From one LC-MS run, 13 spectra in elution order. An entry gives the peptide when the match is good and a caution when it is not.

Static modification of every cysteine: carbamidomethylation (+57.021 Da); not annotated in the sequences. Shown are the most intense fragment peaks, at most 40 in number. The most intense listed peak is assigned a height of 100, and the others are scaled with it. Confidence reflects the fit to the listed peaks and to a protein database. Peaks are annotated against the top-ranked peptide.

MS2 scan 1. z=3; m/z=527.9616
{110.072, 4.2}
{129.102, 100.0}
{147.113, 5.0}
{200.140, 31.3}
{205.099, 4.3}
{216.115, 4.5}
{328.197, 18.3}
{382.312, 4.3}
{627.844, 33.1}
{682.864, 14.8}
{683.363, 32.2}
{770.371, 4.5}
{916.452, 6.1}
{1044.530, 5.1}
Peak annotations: 129.102 -> y1-H2O+ | 627.844 -> y10++ | 683.363 -> y11-NH3++ | 200.140 -> b2+ | 328.197 -> b3+ | 682.864 -> y11-H2O++ | 916.452 -> y7+ | 1044.530 -> y8+ | 147.113 -> y1+ | 770.371 -> y6-NH3+
Peptide: AKQPLKEQQQQQK
Reliability: 0.90
Next best: none found
Modifications: none
Chemical formula: C67H116N22O22
From protein: Eukaryotic translation initiation factor 5 (A0A7M7QHD9)
Order not shown by the fragments: A1-K2, P4-L5, E7-Q12

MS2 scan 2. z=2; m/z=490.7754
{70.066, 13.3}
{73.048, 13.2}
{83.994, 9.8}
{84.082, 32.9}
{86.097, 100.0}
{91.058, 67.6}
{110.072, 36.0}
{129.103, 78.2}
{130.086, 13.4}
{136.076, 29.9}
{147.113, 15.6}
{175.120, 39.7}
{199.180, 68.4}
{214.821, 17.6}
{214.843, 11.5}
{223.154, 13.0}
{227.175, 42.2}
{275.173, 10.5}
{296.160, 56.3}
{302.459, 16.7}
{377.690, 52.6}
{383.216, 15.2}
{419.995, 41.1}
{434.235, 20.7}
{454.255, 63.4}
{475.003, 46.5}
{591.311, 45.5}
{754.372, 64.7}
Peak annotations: 86.097 -> Imm-L/I | 199.180 -> a2+ | 754.372 -> y6+ | 454.255 -> y4+ | 296.160 -> y5++ | 377.690 -> y6++ | 591.311 -> y5+ | 227.175 -> b2+ | 175.120 -> y1+ | 110.072 -> Imm-H | 136.076 -> Imm-Y | 434.235 -> y7++ | 383.216 -> y3+
Peptide: IIYHAHAR
Reliability: 0.99
Next best: none found
Modifications: none
Chemical formula: C45H69N15O10
From protein: Uncharacterized protein (A0A7M7TCT7)
Order not shown by the fragments: H6-A7

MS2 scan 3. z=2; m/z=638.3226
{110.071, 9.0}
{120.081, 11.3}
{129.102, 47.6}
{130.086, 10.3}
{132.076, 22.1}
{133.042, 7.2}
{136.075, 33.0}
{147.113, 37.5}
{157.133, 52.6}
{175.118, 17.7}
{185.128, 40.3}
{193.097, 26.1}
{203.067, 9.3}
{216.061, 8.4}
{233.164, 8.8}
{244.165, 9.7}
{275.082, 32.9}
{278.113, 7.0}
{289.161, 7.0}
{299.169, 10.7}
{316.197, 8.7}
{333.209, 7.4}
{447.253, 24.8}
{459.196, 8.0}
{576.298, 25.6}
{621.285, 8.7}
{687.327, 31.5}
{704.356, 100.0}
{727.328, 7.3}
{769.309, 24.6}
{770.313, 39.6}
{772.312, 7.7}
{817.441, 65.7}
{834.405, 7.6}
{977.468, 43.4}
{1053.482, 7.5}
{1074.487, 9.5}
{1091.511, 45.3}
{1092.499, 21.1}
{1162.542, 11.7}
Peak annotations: 704.356 -> y6+ | 817.441 -> y7+ | 157.133 -> a2+ | 129.102 -> y1-H2O+ | 1091.511 -> y9+ | 977.468 -> y8+ | 185.128 -> b2+ | 147.113 -> y1+ | 275.082 -> internal NC | 687.327 -> y6-NH3+ | 576.298 -> y5+ | 447.253 -> y4+ | 1162.542 -> y10+ | 299.169 -> b3+ | 130.086 -> y1-NH3+ | 1074.487 -> y9-NH3+ | 459.196 -> b4+ | 333.209 -> y3+ | 133.042 -> Imm-C(cam)
Peptide: LANCIQENSVK
Reliability: 0.99
Next best: none found
Modifications: only the fixed ones
Chemical formula: C52H90N16O19S
From protein: Transgelin (100123559, A0A7M7G979)
Order not shown by the fragments: S9-V10

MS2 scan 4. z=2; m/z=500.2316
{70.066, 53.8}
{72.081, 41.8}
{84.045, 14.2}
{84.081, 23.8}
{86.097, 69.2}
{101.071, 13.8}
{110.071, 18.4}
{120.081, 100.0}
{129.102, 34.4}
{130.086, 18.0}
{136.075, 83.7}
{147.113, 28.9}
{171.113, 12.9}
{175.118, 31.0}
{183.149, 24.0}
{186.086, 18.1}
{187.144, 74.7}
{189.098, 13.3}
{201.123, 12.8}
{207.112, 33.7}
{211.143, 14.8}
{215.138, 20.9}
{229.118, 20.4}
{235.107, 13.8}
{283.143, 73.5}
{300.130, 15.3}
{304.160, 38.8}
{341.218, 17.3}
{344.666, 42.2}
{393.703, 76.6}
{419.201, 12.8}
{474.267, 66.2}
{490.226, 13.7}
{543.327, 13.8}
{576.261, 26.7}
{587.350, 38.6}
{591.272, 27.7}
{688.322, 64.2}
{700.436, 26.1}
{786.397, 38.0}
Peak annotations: 120.081 -> Imm-F | 136.075 -> Imm-Y | 283.143 -> a2+ | 688.322 -> y6+ | 70.066 -> Imm-P | 344.666 -> y6++ | 304.160 -> y2+ | 175.118 -> y1+ | 591.272 -> y5+ | 84.045 -> Imm-E-H2O | 490.226 -> y4+
Peptide: YFPTADER at M+1
Reliability: 0.75
Next best: none found
Probably mixed in: GGGQIIPTTR (2+), giving 300.130 -> b4+ | 474.267 -> y4+ | 587.350 -> y5+ | 700.436 -> y6+

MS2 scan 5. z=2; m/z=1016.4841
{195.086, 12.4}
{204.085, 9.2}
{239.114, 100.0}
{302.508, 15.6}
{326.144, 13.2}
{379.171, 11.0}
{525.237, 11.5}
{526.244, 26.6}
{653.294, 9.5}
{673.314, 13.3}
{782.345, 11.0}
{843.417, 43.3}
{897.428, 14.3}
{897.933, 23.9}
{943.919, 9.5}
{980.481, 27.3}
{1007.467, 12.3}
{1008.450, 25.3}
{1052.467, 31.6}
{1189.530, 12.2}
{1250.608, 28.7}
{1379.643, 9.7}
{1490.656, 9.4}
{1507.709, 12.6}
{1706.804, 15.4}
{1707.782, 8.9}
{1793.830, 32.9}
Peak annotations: 239.114 -> b2+ | 843.417 -> y7+ | 1793.830 -> y16+ | 1052.467 -> b10+ | 1250.608 -> y11+ | 980.481 -> y8+ | 526.244 -> y4+ | 897.933 -> y16++ isotope | 1706.804 -> y15+ | 897.428 -> y16++ | 673.314 -> y5+ | 326.144 -> b3+ | 1507.709 -> y13+ | 195.086 -> internal HG | 1007.467 -> parent-H2O++ | 1189.530 -> b11+ | 525.237 -> b5+ | 782.345 -> b7+ | 379.171 -> b4-H2O+ | 1379.643 -> y12+ | 653.294 -> b6+
Peptide: THSAQQEGNVHGLFSYEK
Reliability: 0.99
Next best: none found
Modifications: none
Chemical formula: C88H130N26O30
From protein: Inosine-5'-monophosphate dehydrogenase (A0A7M7T9R4)
Order not shown by the fragments: T1-H2, A4-Q5, G8-V10, G12-L13, S15-K18

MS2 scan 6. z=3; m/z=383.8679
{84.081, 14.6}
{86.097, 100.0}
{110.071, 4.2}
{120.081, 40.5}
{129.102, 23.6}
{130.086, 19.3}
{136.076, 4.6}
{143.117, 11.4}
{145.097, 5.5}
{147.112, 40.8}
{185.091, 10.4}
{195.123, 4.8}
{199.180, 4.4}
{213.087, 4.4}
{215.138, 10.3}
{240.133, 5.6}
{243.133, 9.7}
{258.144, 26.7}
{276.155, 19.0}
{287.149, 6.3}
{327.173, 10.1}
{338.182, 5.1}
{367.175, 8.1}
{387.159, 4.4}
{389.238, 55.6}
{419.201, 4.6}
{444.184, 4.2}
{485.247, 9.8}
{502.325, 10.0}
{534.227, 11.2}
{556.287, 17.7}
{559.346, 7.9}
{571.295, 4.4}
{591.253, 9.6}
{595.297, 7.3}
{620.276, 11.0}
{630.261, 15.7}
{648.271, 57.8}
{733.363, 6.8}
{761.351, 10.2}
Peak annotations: 86.097 -> Imm-L/I | 648.271 -> b6+ | 389.238 -> y3+ | 147.112 -> y1+ | 120.081 -> Imm-F | 258.144 -> y2-H2O+ | 129.102 -> y1-H2O+ | 130.086 -> y1-NH3+ | 276.155 -> y2+ | 630.261 -> b6-H2O+ | 84.081 -> Imm-K-NH3 | 534.227 -> b4+ | 620.276 -> a6+ | 215.138 -> internal LE-CO | 761.351 -> b7+ | 502.325 -> y4+ | 243.133 -> internal LE | 591.253 -> b5+ | 559.346 -> y5+ | 733.363 -> a7+ | 287.149 -> b2-NH3+ | 195.123 -> y3++ | 419.201 -> b3+ | 387.159 -> internal RDD | 444.184 -> internal RDDG
Peptide: FRDDGGLLEK
Reliability: 0.99
Next best: none found
Modifications: none
Chemical formula: C50H80N14O17
From protein: Epoxide hydrolase (EH1, B3U0E6)
Order not shown by the fragments: F1-D3

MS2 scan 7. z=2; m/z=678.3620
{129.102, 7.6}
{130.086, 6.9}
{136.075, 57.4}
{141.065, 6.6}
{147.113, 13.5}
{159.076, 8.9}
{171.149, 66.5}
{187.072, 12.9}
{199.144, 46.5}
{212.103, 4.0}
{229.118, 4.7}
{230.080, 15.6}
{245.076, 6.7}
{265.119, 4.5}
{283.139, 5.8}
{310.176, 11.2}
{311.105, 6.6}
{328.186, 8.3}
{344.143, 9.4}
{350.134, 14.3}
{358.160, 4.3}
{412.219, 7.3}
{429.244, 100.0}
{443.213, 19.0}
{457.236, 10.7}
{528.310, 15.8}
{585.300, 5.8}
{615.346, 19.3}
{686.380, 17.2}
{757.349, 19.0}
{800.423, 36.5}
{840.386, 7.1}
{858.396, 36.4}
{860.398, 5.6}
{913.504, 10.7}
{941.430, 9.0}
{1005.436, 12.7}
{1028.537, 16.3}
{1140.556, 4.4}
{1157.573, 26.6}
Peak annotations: 429.244 -> y4+ | 171.149 -> a2+ | 199.144 -> b2+ | 800.423 -> y8+ | 1157.573 -> y11+ | 615.346 -> y6+ | 443.213 -> b4+ | 686.380 -> y7+ | 1028.537 -> y10+ | 528.310 -> y5+ | 147.113 -> y1+ | 310.176 -> b3-H2O+ | 913.504 -> y9+ | 344.143 -> internal VED | 159.076 -> internal AS | 328.186 -> b3+ | 129.102 -> y1-H2O+ | 412.219 -> y4-NH3+ | 130.086 -> y1-NH3+ | 245.076 -> internal ED | 141.065 -> internal AS-H2O | 283.139 -> internal PNA | 229.118 -> internal VE | 1140.556 -> y11-NH3+ | 358.160 -> internal EDI | 212.103 -> internal PN
Peptide: VVEDINASVPNAK
Reliability: 0.99
Next best: none found
Modifications: none
Chemical formula: C58H98N16O21
From protein: Apolipophorin-III (A0A7M7G3C1)
Order not shown by the fragments: P10-A12
Probably mixed in: GEYM[+15.9949]TGDQFYK (2+), giving 187.072 -> b2+ | 350.134 -> b3+ | 585.300 -> y4+ | 757.349 -> y6+ | 858.396 -> y7+ | 1005.436 -> y8+

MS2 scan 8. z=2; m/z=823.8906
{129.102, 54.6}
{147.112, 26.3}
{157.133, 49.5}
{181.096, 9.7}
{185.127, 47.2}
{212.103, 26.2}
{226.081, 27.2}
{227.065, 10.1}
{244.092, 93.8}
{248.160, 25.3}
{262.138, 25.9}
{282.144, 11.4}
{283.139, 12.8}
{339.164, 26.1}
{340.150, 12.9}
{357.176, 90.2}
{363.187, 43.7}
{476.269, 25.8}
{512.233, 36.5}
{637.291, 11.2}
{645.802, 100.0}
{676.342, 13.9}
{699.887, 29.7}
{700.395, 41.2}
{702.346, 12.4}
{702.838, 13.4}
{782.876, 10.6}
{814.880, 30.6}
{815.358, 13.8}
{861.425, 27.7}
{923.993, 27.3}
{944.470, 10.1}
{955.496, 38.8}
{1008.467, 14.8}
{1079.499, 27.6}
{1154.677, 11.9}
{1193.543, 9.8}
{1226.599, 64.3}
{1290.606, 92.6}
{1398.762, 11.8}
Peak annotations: 645.802 -> y12++ | 244.092 -> b2+ | 1290.606 -> y12+ | 357.176 -> b3+ | 1226.599 -> y12-CH4SO+ | 129.102 -> y1-H2O+ | 363.187 -> y3+ | 814.880 -> parent-H2O++ | 861.425 -> y8+ | 1079.499 -> y10+ | 226.081 -> b2-H2O+ | 147.112 -> y1+ | 212.103 -> internal PN | 339.164 -> b3-H2O+ | 262.138 -> y2+ | 476.269 -> y4+ | 1008.467 -> y9+ | 676.342 -> y6+ | 340.150 -> b3-NH3+ | 283.139 -> internal PNA | 702.346 -> y13++ | 637.291 -> y12-NH3++ | 227.065 -> b2-NH3+ | 944.470 -> y9-CH4SO+ | 1193.543 -> y11+
Peptide: QDLPNAM[+15.9949]NAAEITDK
Reliability: 0.99
Next best: none found
Modifications: oxidation on M7
Chemical formula: C67H111N19O27S
From protein: ADP-ribosylation factor (100115356, A0A7M7G1R8)
Order not shown by the fragments: Q1-D2, N8-A9, A10-E11

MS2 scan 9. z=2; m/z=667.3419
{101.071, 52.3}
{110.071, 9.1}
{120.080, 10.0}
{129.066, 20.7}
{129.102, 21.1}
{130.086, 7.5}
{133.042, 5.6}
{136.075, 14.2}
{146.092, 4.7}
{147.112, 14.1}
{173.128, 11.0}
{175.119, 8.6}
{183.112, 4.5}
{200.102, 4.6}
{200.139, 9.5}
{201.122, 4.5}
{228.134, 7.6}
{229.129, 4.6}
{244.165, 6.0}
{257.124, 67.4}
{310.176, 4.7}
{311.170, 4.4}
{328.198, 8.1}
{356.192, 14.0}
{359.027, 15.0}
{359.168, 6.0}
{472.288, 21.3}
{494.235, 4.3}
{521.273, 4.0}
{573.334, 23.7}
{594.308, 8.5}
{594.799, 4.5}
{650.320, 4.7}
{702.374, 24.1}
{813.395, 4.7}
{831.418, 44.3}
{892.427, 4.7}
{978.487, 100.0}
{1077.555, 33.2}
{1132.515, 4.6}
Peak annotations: 978.487 -> y8+ | 257.124 -> b3+ | 101.071 -> a2+ | 831.418 -> y7+ | 1077.555 -> y9+ | 702.374 -> y6+ | 573.334 -> y5+ | 472.288 -> y4+ | 129.066 -> b2+ | 356.192 -> b4+ | 173.128 -> internal VT-CO | 120.080 -> Imm-F | 200.139 -> internal QV-CO | 175.119 -> y1+ | 594.308 -> y10-H2O++ | 328.198 -> a4+ | 228.134 -> internal QV | 200.102 -> internal AQ | 229.129 -> a3+ | 183.112 -> internal VT-H2O | 201.122 -> internal VT | 594.799 -> y10-NH3++
Peptide: GAQVFEETPVTR
Reliability: 0.99
Next best: none found
Modifications: none
Chemical formula: C58H92N16O20
From protein: Sarcosine dehydrogenase (A0A7M7H5V6)
Order not shown by the fragments: G1-A2, P9-T11

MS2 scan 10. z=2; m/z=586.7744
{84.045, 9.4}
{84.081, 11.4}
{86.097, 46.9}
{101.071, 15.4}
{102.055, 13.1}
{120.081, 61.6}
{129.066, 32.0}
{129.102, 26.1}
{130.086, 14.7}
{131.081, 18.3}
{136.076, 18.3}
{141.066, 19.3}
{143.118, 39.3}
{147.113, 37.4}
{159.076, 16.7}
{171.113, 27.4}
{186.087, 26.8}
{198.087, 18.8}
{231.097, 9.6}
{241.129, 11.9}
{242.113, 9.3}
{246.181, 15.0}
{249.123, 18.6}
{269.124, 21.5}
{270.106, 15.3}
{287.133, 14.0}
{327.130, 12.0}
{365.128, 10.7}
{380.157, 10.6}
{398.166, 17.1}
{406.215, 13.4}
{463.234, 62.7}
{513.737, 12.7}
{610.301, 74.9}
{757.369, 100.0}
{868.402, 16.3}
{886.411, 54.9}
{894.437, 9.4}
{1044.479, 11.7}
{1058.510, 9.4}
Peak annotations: 757.369 -> y6+ | 610.301 -> y5+ | 463.234 -> y4+ | 120.081 -> Imm-F | 886.411 -> y7+ | 147.113 -> y1+ | 129.066 -> b2+ | 186.087 -> b3+ | 129.102 -> y1-H2O+ | 269.124 -> b4-H2O+ | 141.066 -> internal GT-H2O | 131.081 -> internal GT-CO | 398.166 -> b5-H2O+ | 159.076 -> internal GT | 868.402 -> y7-H2O+ | 101.071 -> a2+ | 246.181 -> y2+ | 130.086 -> y1-NH3+ | 287.133 -> b4+ | 406.215 -> y3+ | 102.055 -> Imm-E | 513.737 -> y9-H2O++ | 1044.479 -> y9+ | 84.081 -> Imm-K-NH3 | 365.128 -> internal FGC | 231.097 -> internal TE | 84.045 -> Imm-E-H2O
Peptide: AGGTEFFGCVK
Reliability: 0.99
Next best: none found
Modifications: only the fixed ones
Chemical formula: C52H77N13O16S
From protein: Uncharacterized protein (103316540, A0A7M7H654)
Order not shown by the fragments: A1-G2

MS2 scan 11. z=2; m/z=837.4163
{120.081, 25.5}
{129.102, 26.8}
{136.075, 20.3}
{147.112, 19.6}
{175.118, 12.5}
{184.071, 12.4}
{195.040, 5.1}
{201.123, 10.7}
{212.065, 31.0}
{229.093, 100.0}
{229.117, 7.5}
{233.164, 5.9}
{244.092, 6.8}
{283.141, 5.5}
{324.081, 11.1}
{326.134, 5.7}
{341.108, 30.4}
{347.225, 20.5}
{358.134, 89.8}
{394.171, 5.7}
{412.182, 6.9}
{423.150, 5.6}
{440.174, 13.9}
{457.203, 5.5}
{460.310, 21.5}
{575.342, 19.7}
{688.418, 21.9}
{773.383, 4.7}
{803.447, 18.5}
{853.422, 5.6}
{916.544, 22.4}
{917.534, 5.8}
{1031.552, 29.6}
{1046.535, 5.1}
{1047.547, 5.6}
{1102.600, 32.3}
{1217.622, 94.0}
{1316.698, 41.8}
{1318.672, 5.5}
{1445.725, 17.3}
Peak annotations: 229.093 -> b2+ | 1217.622 -> y11+ | 358.134 -> b3+ | 1316.698 -> y12+ | 1102.600 -> y10+ | 212.065 -> b2-NH3+ | 341.108 -> b3-NH3+ | 1031.552 -> y9+ | 129.102 -> y1-H2O+ | 916.544 -> y8+ | 688.418 -> y6+ | 460.310 -> y4+ | 347.225 -> y3+ | 575.342 -> y5+ | 147.112 -> y1+ | 803.447 -> y7+ | 1445.725 -> y13+ | 440.174 -> b4-NH3+ | 201.123 -> internal LS | 229.117 -> internal EV | 244.092 -> internal NE | 457.203 -> b4+
Peptide: NNEVDADLDLDLSIK
Reliability: 0.99
Next best: none found
Modifications: none
Chemical formula: C70H116N18O29
From protein: Apolipophorins (100120378, A0A7M7G5E8)
Order not shown by the fragments: S13-I14

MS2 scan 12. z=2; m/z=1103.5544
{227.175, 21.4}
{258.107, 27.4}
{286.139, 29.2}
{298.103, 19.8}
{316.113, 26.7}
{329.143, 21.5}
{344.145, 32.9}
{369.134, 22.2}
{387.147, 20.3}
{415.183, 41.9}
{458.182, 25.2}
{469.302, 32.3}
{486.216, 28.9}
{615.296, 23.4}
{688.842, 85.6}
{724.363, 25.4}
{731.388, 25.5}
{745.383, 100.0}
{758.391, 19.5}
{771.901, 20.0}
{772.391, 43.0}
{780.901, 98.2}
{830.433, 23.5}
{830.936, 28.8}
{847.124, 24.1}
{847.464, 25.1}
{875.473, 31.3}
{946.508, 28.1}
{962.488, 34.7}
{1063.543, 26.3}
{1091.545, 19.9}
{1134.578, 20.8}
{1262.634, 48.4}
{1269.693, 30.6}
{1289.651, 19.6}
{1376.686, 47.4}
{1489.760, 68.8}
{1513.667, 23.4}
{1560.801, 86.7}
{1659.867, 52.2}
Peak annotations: 745.383 -> b14++ | 780.901 -> b15++ | 1560.801 -> b15+ | 688.842 -> b13++ | 1489.760 -> b14+ | 1659.867 -> b16+ | 1262.634 -> b12+ | 1376.686 -> b13+ | 772.391 -> b15-NH3++ | 415.183 -> internal AVED | 962.488 -> b9+ | 344.145 -> internal VED | 286.139 -> b3+ | 258.107 -> internal DAA | 316.113 -> internal EDA | 1063.543 -> b10+ | 615.296 -> b6+ | 329.143 -> internal DAAA | 1134.578 -> b11+ | 387.147 -> internal EDAA | 771.901 -> b15-H2O++ | 298.103 -> internal EDA-H2O
Peptide: DGITDLPHITAQNLAVEDAAAA
Reliability: 0.90
Next best: none found
Modifications: none
Chemical formula: C94H152N26O35
From protein: Proteasome subunit beta (100116234, A0A7M7GBC3)
Order not shown by the fragments: D1-I3, T4-L6, P7-I9, E17-A22

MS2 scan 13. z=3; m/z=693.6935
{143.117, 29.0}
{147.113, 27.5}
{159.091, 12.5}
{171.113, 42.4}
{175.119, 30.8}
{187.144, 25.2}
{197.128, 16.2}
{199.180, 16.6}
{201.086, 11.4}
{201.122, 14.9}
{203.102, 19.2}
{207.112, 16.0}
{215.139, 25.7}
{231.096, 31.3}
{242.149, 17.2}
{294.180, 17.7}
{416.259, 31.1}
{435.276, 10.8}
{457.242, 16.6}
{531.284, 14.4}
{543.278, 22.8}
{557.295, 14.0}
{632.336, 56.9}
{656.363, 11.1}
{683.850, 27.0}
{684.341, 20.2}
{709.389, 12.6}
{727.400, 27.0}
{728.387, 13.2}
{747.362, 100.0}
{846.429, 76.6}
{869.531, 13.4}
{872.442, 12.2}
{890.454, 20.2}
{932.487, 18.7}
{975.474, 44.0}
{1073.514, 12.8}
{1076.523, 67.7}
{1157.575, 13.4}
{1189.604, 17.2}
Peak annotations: 747.362 -> y6+ | 846.429 -> y7+ | 1076.523 -> y9+ | 632.336 -> y5+ | 975.474 -> y8+ | 171.113 -> b2+ | 231.096 -> internal ET | 416.259 -> y3+ | 175.119 -> y1+ | 143.117 -> a2+ | 727.400 -> b8+ | 215.139 -> internal TL | 187.144 -> internal TL-CO | 543.278 -> b6+ | 890.454 -> b9+ | 203.102 -> internal ET-CO | 1189.604 -> y10+ | 242.149 -> b3+ | 197.128 -> internal TL-H2O | 531.284 -> y4+ | 709.389 -> b8-H2O+ | 872.442 -> b9-H2O+ | 201.086 -> internal AE | 656.363 -> b7+
Peptide: VAAAETLAYLTEVDTDLQR
Reliability: 0.99
Next best: none found
Modifications: none
Chemical formula: C90H147N23O33
From protein: Armadillo repeat-containing protein 8 (A0A7M7G7V4)
Order not shown by the fragments: V1-A2, A4-T6, L17-Q18

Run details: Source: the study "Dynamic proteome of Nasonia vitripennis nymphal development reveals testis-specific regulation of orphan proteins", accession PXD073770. Taxonomy: Nasonia vitripennis. Proteins were digested with trypsin. Source instrument: Q Exactive HF.